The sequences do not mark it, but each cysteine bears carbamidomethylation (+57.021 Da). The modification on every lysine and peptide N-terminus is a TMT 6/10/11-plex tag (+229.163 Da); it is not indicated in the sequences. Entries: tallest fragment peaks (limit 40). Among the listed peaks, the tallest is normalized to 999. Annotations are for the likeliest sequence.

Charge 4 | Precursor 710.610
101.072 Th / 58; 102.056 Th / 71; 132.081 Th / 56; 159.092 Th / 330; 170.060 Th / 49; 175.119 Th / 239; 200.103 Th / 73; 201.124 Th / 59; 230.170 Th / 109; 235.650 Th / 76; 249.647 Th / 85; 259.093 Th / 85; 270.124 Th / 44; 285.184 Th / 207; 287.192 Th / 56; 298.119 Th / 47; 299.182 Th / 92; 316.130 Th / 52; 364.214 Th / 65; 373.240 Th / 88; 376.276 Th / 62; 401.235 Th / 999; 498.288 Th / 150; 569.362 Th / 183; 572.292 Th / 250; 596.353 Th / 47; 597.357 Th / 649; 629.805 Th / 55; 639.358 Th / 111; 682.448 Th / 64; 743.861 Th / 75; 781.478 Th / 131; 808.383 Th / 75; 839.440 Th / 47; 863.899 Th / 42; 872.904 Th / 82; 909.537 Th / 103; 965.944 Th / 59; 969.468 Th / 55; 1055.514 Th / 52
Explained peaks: y1 = 175.119 | y6(2+) = 364.214 | y10(2+) = 572.292 | y11(2+) = 629.805 | y13(2+) = 743.861 | y14(2+) = 808.383 | y15(2+) = 872.904 | y16(2+) = 965.944 | b1 = 287.192 | b2 = 401.235 | b3 = 498.288 | b4 = 597.357 | b6 = 781.478 | b7 = 909.537 | y5-NH3 = 639.358 | y7-NH3 = 839.440 | y9-NH3 = 1055.514 | y15-H2O(2+) = 863.899 | a2 = 373.240 | a4 = 569.362 | int. AQ = 200.103 | int. EE = 259.093 | int. WE-H2O = 298.119 | int. WE = 316.130 | immonium Q = 101.072 | immonium E = 102.056 | immonium W = 159.092 | cleaved tag = 230.170
Peptide: GNPVIAQWEEVEDASEEAPLRDR, 0.99
Mods: only the fixed ones
Formula: C119[13C]4H192N33[15N]O43
Calculated mass: 2838.3987 Da
Intensity explained: 83%
Backbone bonds with an ion: 13 of 22
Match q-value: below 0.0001
Protein: Isoform 2 of Sarcalumenin (Srl, Q7TQ48-1)
Protein positions: 450-472
Protein's organism: Mus musculus
Neutral mass: 2838.411 Da

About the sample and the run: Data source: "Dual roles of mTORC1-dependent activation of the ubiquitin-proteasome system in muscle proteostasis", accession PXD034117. The sample was prepared from Mus musculus. Proteomics of mouse muscle with chronic mTORC1 stimulation through muscle-specific Tsc1 deletion, with or without PKB/Akt stimulation, compared with controls. The study tests how mTORC1 drives ubiquitin-proteasome system stimulation and muscle atrophy. Sample details: material: skeletal muscle. Proteins were subjected to digestion with trypsin. Which instrument? Q Exactive HF.